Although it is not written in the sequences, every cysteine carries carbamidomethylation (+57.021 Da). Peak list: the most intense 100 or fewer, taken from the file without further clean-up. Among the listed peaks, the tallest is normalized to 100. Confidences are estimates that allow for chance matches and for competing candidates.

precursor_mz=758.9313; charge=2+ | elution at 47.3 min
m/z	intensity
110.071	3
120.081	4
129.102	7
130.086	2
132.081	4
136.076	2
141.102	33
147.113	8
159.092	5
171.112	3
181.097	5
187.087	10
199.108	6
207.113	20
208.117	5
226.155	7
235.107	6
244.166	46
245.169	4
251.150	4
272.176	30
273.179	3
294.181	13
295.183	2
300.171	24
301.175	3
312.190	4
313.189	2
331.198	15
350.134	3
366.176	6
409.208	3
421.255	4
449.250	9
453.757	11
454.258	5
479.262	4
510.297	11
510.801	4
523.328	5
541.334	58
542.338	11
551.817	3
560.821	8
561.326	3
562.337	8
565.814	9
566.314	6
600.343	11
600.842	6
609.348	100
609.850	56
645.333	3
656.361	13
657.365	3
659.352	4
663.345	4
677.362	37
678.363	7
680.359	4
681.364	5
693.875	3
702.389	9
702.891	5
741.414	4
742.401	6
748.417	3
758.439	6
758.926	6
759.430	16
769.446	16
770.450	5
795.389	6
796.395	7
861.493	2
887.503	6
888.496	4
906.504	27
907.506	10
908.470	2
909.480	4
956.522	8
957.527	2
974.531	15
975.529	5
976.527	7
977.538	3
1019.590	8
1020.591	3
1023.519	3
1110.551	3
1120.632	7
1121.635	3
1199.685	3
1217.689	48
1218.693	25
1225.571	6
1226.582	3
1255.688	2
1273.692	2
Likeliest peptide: LWPTLHLDPLSPK, 99%
Modified residues: none; Chemical formula: C73H113N17O18; Precursor error: +2.0 ppm; Intensity explained: 77%
Labelled peaks: 110.071 immonium H; 129.102 y1-H2O; 130.086 y1-NH3; 147.113 y1; 159.092 immonium W; 171.112 internal-PT-CO; 181.097 internal-PT-H2O; 199.108 internal-PT; 226.155 y2-H2O; 244.166 y2; 245.169 y2 iso1; 251.150 internal-LH; 272.176 a2; 273.179 a2 iso1; 294.181 internal-PTL-H2O; 295.183 internal-PTL-H2O iso1; 300.171 b2; 301.175 b2 iso1; 312.190 internal-PTL; 313.189 y3-H2O; 331.198 y3; 366.176 internal-HLD; 449.250 internal-PTLH; 453.757 y8(2+); 454.258 y8(2+) iso1; 479.262 internal-LHLD; 510.297 y9(2+); 510.801 y9(2+) iso1; 523.328 y5-H2O; 541.334 y5; 542.338 y5 iso1; 551.817 y10-H2O(2+); 560.821 y10(2+); 561.326 y10(2+) iso1; 562.337 internal-PTLHL; 600.343 y11-H2O(2+); 600.842 y11-H2O(2+) iso1; 609.348 y11(2+); 609.850 y11(2+) iso1; 656.361 y6; 657.365 y6 iso1; 677.362 internal-PTLHLD; 678.363 internal-PTLHLD iso1; 693.875 y12-NH3(2+); 702.389 y12(2+); 702.891 y12(2+) iso1; 748.417 b6; 758.926 parent(2+); 769.446 y7; 770.450 y7 iso1; 861.493 b7; 906.504 y8; 907.506 y8 iso1; 976.527 b8; 977.538 b8 iso1; 1019.590 y9; 1020.591 y9 iso1; 1120.632 y10; 1121.635 y10 iso1; 1199.685 y11-H2O; 1217.689 y11; 1218.693 y11 iso1; 1255.688 b11-H2O; 1273.692 b11

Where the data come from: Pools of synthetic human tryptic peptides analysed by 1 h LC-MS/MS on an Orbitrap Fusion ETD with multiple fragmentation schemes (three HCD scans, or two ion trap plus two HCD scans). Sample conditions: run type: standard. Acquired with HCD fragmentation. Material: synthetic peptides.